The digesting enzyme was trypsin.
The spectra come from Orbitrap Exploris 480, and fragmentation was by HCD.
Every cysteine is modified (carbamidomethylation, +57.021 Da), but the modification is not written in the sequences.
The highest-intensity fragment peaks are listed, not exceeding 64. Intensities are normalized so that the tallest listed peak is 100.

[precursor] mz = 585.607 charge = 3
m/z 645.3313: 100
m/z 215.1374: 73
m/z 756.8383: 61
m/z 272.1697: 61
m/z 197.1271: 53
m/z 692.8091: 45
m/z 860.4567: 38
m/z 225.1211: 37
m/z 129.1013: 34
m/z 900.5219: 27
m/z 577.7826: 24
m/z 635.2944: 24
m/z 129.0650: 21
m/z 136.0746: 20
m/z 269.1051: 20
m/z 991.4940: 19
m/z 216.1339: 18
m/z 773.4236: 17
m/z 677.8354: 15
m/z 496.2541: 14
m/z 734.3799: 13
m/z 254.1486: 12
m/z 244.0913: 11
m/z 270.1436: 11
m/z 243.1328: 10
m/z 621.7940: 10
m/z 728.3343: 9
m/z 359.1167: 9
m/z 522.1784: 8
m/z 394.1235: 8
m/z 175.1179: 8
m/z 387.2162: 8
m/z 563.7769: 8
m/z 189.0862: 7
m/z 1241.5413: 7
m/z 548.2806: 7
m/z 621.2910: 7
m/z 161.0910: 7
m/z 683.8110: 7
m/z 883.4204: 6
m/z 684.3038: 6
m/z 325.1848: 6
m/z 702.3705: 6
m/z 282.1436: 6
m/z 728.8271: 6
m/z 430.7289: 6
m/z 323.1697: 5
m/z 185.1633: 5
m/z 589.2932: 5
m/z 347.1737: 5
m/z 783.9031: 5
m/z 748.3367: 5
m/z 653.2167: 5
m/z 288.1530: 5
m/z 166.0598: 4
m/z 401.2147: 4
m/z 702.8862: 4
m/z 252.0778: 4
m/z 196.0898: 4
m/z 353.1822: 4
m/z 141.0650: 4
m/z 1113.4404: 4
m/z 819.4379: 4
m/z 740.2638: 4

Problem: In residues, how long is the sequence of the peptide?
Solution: It has 15 residues.

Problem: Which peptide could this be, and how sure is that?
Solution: ELGADDYMSKPFEPR (99%)

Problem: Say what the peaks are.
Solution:
m/z 175.1179: y(1)
m/z 272.1697: y(2)
m/z 401.2147: y(3)
m/z 548.2806: y(4)
m/z 645.3313: y(5)
m/z 323.1697: y(5)++
m/z 773.4236: y(6)
m/z 387.2162: y(6)++
m/z 860.4567: y(7)
m/z 430.7289: y(7)++
m/z 991.4940: y(8)
m/z 496.2541: y(8)++
m/z 577.7826: y(9)++
m/z 635.2944: y(10)++
m/z 692.8091: y(11)++
m/z 728.3343: y(12)++
m/z 756.8383: y(13)++
m/z 243.1328: b(2)
m/z 683.8110: y(11)-H2O++
m/z 684.3038: y(11)-NH3++
m/z 225.1211: b(2)-H2O
m/z 282.1436: b(3)-H2O
m/z 353.1822: b(4)-H2O
m/z 215.1374: a(2)
m/z 129.0650: internal-GA
m/z 216.1339: internal-SK
m/z 244.0913: internal-GAD
m/z 347.1737: internal-MSK
m/z 359.1167: internal-GADD
m/z 394.1235: internal-DDY
m/z 136.0746: imm Y

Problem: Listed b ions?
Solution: b2.

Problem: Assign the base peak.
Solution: Identity of m/z 645.3313: y(5) - the last 5 residues (PFEPR), charge 1+.

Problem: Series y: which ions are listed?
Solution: y1, y2, y3, y4, y5, y6, y7, y8, y9, y10, y11, y12 and y13.

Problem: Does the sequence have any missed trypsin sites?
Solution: Count: 0.